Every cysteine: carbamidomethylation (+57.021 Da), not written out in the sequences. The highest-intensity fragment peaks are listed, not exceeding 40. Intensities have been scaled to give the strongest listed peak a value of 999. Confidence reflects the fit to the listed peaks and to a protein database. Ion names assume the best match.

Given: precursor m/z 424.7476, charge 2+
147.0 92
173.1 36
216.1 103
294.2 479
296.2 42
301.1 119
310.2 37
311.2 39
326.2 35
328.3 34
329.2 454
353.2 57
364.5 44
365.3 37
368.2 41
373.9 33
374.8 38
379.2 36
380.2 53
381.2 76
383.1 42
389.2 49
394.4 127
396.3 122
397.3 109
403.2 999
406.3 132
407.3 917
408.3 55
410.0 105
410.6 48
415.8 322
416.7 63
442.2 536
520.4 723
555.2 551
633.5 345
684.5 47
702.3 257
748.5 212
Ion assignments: 147.0 y1, 294.2 y2, 407.3 y3, 520.4 y4, 633.5 y5, 748.5 y6, 374.8 y6++, 216.1 b2, 329.2 b3, 442.2 b4, 555.2 b5, 702.3 b6, 311.2 b3-H2O, 684.5 b6-H2O, 301.1 a3, 415.8 precursor-H2O++, 408.3 y3 isotope
Sequences that fit:
* [Carbamyl]-GDLILFK	strong
Monoisotopic mass: 847.4804 Da
Share of listed intensity explained: 69%
Bond coverage: 6 of 6
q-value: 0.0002
From protein: UDP-N-acetylmuramoyl-tripeptide--D-alanyl-D-alanine ligase (murF, P96613)
Organism: Bacillus subtilis
Measured neutral mass: 847.481 Da
Order not fixed by the main ion series: none

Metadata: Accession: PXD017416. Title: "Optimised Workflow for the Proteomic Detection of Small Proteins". This one is from Bacillus subtilis subsp. subtilis str. 168. Experimental condition: strain: 168 trp+; material: cells; extract: Lys-C digest; method: LTQ Orbitrap Elite, CID. MS2 fragmentation method: CID. Fragment masses are of low resolution, good to about 0.5 m/z.